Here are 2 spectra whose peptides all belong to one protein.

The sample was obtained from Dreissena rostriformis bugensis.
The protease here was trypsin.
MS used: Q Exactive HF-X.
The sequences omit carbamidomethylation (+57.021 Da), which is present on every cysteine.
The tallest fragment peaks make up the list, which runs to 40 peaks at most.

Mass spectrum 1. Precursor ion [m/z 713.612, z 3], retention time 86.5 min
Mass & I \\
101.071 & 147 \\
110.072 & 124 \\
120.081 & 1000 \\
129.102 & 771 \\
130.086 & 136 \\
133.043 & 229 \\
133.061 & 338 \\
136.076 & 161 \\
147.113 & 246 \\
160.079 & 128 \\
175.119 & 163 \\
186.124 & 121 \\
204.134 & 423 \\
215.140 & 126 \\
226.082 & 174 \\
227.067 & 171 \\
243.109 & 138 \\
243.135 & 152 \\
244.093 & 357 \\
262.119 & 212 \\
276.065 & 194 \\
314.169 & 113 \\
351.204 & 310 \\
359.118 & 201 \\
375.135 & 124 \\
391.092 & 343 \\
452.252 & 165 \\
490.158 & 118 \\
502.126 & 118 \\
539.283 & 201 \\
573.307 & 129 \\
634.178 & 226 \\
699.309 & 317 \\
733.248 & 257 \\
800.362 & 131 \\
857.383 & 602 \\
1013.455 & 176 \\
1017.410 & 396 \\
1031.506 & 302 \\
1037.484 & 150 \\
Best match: DQDCDVFNQCGTCSTFGK
Probability correct: 0.99
Lower-ranked matches: nothing close
Identified fragments: 120.081 imm(F) | 129.102 y1-H2O | 857.383 y8 | 204.134 y2 | 1017.410 y9 | 244.093 b2 | 391.092 int. DCD | 699.309 y6 | 351.204 y3 | 733.248 b6 | 147.113 y1 | 133.043 imm(C(cam)) | 634.178 b5 | 262.119 int. FN | 539.283 y5 | 359.118 b3 | 276.065 int. DC | 226.082 b2-H2O | 227.067 b2-NH3 | 452.252 y4 | 101.071 imm(Q) | 243.109 int. NQ | 130.086 y1-NH3 | 800.362 y7 | 375.135 int. CDV | 186.124 y2-H2O | 502.126 b4-NH3 | 490.158 int. DCDV

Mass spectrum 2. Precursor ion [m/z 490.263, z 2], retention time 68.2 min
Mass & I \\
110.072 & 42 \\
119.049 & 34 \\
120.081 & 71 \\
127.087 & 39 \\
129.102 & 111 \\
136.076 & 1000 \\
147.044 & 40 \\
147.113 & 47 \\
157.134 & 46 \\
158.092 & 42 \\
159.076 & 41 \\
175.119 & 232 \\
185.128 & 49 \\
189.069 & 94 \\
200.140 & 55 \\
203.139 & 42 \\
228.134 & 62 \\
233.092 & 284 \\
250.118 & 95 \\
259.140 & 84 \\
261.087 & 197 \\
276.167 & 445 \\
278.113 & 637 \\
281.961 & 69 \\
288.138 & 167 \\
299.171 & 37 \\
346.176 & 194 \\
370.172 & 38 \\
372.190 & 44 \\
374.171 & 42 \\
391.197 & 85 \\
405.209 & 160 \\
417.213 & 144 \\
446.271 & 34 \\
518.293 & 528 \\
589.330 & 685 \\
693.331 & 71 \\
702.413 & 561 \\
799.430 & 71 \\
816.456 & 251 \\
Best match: YNLAIETR
Probability correct: 0.99
Lower-ranked matches: nothing close
Identified fragments: 136.076 imm(Y) | 589.330 y5 | 278.113 b2 | 702.413 y6 | 518.293 y4 | 276.167 y2 | 816.456 y7 | 175.119 y1 | 261.087 b2-NH3 | 405.209 y3 | 250.118 a2 | 391.197 b3 | 259.140 y2-NH3 | 799.430 y7-NH3 | 228.134 int. NL | 200.140 int. NL-CO | 185.128 int. LA | 157.134 int. LA-CO | 158.092 y1-NH3 | 374.171 b3-NH3 | 299.171 int. NLA

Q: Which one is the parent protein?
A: cathepsin X (DPMN_097718, A0A9D4LAR8, Dreissena polymorpha).

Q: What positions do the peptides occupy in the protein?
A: DQDCDVFNQCGTCSTFGK (167-184), YNLAIETR (295-302).

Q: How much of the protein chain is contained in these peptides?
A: A total of 26 of 317 residues (8%).